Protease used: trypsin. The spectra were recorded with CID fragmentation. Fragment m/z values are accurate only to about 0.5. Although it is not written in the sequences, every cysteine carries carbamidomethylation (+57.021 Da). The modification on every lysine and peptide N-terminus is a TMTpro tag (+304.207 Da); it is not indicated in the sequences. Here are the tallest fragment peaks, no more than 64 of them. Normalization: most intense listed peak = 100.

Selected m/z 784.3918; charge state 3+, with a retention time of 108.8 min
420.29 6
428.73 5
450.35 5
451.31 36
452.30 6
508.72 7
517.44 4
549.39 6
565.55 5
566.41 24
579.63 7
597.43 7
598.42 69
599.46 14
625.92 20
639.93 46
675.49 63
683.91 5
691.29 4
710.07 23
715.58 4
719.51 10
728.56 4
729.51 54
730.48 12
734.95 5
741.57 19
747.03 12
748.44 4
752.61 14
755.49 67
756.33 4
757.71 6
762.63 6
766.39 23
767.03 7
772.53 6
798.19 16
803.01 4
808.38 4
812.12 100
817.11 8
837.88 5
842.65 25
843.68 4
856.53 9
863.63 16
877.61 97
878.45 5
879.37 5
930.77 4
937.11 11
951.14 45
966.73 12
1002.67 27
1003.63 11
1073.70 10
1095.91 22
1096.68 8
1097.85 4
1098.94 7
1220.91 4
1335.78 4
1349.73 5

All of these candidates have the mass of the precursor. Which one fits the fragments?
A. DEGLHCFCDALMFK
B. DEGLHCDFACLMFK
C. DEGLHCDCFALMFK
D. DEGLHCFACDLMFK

DEGLHCDFACLMFK, choice B. The b and y ions that match come to 18 for A, 25 for B, 20 for C and 18 for D.

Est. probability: 0.99
What each peak is: b1 at 420.29 | y1 at 451.31 | y1 13C at 452.30 | b2 at 549.39 | b7++ at 566.41 | y2 at 598.42 | y2 13C at 599.46 | b8++ at 639.93 | b9++ at 675.49 | b4 at 719.51 | y3 at 729.51 | y3 13C at 730.48 | y9++ at 748.44 | b10++ at 755.49 | b11++ at 812.12 | y10++ at 817.11 | y4 at 842.65 | y4 13C at 843.68 | b5 at 856.53 | b12++ at 877.61 | b13++ at 951.14 | y13++ at 966.73 | y5 at 1002.67 | y5 13C at 1003.63 | y6 at 1073.70 | y7 at 1220.91 | y8 at 1335.78 | b9 at 1349.73